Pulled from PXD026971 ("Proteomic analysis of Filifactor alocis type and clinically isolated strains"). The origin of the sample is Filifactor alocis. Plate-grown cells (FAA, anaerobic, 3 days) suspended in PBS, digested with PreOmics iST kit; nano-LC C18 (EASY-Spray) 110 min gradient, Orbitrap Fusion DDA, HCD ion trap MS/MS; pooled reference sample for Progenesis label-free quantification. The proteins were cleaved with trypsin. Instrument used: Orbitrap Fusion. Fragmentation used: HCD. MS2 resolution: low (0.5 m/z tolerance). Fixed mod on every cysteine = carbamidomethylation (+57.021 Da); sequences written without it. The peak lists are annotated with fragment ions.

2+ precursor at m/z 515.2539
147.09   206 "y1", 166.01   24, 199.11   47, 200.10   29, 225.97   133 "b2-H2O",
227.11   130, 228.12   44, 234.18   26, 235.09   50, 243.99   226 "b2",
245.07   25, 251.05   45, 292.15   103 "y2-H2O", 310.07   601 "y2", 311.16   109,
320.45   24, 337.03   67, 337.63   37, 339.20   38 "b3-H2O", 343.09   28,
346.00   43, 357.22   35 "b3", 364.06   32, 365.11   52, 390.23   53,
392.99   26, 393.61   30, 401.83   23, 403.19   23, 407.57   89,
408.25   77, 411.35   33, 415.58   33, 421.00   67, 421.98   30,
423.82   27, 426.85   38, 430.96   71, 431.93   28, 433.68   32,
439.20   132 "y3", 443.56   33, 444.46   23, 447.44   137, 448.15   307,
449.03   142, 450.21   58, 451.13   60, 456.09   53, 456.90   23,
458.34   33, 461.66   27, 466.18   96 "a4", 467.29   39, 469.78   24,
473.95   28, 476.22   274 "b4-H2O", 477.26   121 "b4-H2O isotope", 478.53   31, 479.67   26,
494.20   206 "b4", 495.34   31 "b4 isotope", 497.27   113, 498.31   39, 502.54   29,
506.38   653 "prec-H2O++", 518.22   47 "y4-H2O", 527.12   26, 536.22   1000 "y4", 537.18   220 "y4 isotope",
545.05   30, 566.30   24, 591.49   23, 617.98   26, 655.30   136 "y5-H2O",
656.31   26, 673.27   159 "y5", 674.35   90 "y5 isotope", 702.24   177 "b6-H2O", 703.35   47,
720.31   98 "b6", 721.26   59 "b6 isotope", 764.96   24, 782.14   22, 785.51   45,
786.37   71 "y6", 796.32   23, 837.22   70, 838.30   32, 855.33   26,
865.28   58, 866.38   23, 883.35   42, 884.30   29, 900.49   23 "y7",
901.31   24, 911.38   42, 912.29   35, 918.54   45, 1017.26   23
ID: ENLHPEYK
Confidence: 99%
Modified residues: none; Error: +0.5 ppm; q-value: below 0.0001; Source protein: Large ribosomal subunit protein bL31 (rpmE, D6GTR9); Position in protein: 3-10; Precursor neutral mass: 1028.493 Da